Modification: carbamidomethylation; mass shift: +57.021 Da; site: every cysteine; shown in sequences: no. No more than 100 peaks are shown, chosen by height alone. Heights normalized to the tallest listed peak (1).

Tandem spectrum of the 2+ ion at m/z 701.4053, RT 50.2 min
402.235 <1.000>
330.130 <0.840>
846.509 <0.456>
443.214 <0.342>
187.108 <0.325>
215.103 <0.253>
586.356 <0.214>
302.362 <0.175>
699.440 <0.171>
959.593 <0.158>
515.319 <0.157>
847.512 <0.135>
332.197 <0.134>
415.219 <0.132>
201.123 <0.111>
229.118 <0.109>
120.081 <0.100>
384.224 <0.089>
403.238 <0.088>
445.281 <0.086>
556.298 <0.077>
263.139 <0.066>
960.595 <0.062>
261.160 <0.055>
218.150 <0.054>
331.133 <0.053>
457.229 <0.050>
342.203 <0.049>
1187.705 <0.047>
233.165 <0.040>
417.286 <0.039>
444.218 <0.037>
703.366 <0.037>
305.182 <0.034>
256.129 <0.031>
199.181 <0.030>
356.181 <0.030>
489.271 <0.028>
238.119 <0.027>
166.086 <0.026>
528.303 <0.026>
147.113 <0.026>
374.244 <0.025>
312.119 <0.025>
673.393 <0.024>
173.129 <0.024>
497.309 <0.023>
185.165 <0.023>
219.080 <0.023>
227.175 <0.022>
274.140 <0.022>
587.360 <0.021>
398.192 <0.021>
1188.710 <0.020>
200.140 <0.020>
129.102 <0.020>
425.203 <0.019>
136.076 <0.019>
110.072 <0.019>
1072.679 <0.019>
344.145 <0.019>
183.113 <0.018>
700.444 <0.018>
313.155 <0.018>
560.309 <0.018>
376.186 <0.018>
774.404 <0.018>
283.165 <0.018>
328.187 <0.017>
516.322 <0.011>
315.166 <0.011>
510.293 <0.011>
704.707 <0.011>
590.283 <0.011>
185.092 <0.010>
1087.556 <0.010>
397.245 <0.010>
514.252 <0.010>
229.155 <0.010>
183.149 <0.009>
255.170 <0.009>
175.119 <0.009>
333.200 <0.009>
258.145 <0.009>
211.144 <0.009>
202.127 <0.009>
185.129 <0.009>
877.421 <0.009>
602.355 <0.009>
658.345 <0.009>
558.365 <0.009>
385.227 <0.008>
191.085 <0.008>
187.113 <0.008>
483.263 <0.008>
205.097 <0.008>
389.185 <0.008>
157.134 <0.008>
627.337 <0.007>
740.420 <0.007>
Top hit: DVDLIFIAIPSAK
Certainty: near certain, 99%
Could also be: none in contention
Elemental formula: C66H108N14O19
Calculated mass: 1400.7915 Da
Precursor mass error: +3.2 ppm
Share of listed intensity explained: 87%
Cleavages seen: 11 of 12
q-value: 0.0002
Peptide ends: one end was not made by the enzyme
Order taken from the database: D1-V2
Fragment annotation: imm. F at 120.08; y1-H2O at 129.10; y1 at 147.11; internal IA-CO at 157.13; internal IP-CO at 183.15; internal PS at 185.09; internal IA at 185.13; a2 at 187.11; internal LI-CO at 199.18; y2-H2O at 200.14; y2-NH3 at 201.12; y2-NH3 M+1 at 202.13; internal IP at 211.14; b2 at 215.10; y2 at 218.15; internal LI at 227.18; internal DL at 229.12; internal IF-CO at 233.17; internal PSA-H2O at 238.12; internal PSA at 256.13; internal IF at 261.16; y3 at 305.18; b3-H2O at 312.12; internal VDL at 328.19; b3 at 330.13; b3 M+1 at 331.13; internal FIA at 332.20; internal FIA M+1 at 333.20; internal DLI at 342.20; internal LIF at 374.24; y4-H2O at 384.22; y4-H2O M+1 at 385.23; y4 at 402.24; y4 M+1 at 403.24; a4 at 415.22; b4-H2O at 425.20; b4 at 443.21; b4 M+1 at 444.22; internal IFIA at 445.28; internal DLIF at 489.27; y5-H2O at 497.31; y5 at 515.32; y5 M+1 at 516.32; a5 at 528.30; b5 at 556.30; y6 at 586.36; y6 M+1 at 587.36; y7 at 699.44; y7 M+1 at 700.44; b6 at 703.37; y8 at 846.51; y8 M+1 at 847.51; y9 at 959.59; y9 M+1 at 960.60; y10 at 1072.68; y11 at 1187.71; y11 M+1 at 1188.71

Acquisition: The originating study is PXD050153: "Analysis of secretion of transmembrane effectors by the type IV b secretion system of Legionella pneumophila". Source organism: Legionella pneumophila. For digestion, trypsin was used. These are HCD spectra acquired on Q Exactive.